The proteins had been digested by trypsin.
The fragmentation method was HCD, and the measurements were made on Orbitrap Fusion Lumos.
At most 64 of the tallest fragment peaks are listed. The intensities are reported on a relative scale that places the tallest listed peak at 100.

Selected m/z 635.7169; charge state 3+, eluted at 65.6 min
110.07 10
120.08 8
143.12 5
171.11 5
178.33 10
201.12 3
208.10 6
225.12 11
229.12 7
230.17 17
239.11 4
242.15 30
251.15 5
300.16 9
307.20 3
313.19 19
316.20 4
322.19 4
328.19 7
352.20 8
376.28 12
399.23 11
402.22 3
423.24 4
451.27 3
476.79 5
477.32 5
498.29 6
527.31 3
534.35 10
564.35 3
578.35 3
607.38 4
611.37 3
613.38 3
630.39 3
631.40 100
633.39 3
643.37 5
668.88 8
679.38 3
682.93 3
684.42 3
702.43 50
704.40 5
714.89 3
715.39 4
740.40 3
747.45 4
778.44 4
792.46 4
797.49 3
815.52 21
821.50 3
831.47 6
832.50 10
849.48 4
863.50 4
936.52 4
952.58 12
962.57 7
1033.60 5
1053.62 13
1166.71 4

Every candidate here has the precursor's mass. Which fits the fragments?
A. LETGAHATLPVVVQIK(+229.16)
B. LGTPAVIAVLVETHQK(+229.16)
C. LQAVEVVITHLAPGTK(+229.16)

C, peptide LQAVEVVITHLAPGTK(+229.16).

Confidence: confident, 99%
Marked peaks: 110.07 -> imm H; 143.12 -> internal-AV-CO; 171.11 -> internal-AV; 201.12 -> internal-VE-CO; 225.12 -> b2-NH3; 229.12 -> internal-VE; 230.17 -> cleaved tag; 239.11 -> internal-TH; 242.15 -> b2; 251.15 -> internal-HL; 300.16 -> internal-AVE; 307.20 -> y4-H2O++; 313.19 -> b3; 316.20 -> y4++; 322.19 -> internal-HLA; 328.19 -> internal-VEV; 352.20 -> internal-ITH; 376.28 -> y1; 399.23 -> internal-AVEV; 423.24 -> internal-THLA; 451.27 -> internal-VITH; 476.79 -> y7++; 477.32 -> y2; 527.31 -> y8++; 534.35 -> y3; 613.38 -> y4-H2O; 631.40 -> y4; 633.39 -> y10++; 682.93 -> y11++; 684.42 -> y5-H2O; 702.43 -> y5; 747.45 -> y12++; 815.52 -> y6; 832.50 -> y14++; 952.58 -> y7; 1053.62 -> y8; 1166.71 -> y9